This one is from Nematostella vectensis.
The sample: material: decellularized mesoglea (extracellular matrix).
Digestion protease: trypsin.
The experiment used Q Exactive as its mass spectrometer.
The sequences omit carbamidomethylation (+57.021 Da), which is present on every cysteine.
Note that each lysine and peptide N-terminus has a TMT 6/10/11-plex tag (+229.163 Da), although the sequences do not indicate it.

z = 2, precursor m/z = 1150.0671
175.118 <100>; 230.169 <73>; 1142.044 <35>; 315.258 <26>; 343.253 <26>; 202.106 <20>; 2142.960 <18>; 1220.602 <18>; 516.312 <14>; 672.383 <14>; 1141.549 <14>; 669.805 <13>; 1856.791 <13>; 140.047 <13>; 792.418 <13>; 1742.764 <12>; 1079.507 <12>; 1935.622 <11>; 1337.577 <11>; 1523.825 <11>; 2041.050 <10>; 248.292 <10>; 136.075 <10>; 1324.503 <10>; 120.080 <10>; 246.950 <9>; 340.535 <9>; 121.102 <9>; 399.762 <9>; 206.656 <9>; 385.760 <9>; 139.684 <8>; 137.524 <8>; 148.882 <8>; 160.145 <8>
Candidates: {"LTNNYEDEEAVFELIDR": 0.90}
Mass error: -1.0 ppm; Share of listed intensity explained: 62%; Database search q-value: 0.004; Protein match: Phospholipid/glycerol acyltransferase domain-containing protein (NEMVEDRAFT_v1g238471, A7RI88); Location: 914-930; Organism: Nematostella vectensis
Marked peaks:
immonium F: 120.080
immonium Y: 136.075
y1: 175.118
cleaved tag: 230.169
a1: 315.258
b1: 343.253
y4: 516.312
b4: 672.383
y6: 792.418
b7: 1079.507
precursor-17^2: 1141.549
precursor-17^2 13C: 1142.044
y10: 1220.602
b9: 1337.577